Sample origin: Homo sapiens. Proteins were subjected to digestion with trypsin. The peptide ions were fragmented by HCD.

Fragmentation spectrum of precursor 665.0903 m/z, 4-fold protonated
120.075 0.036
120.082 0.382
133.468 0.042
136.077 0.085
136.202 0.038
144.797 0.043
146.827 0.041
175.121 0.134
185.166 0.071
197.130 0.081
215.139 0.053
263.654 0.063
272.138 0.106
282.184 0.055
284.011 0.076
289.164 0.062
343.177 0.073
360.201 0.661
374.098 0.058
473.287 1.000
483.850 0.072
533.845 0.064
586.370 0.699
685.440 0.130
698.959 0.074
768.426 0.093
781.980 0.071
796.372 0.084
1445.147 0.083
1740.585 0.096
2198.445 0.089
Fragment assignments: 175.12 [y1 +R], 289.16 [y2 +N], 360.20 [y3 +A], 473.29 [y4 +L], 586.37 [y5 +I], 685.44 [y6 +V], 215.14 [b2 +LT], 272.14 [y2-17], 343.18 [y3-17], 197.13 [b2-18], 120.08 [imm(F)]
Peptide call: LTEIENNSSQHQISEDFVILANR
ID confidence: good
PTMs: none; Molecular formula: C113H181N33O41; Calculated mass: 2656.3093 Da; Bond coverage: 7 of 22; Organism: Homo sapiens; Observed mass: 2656.332 Da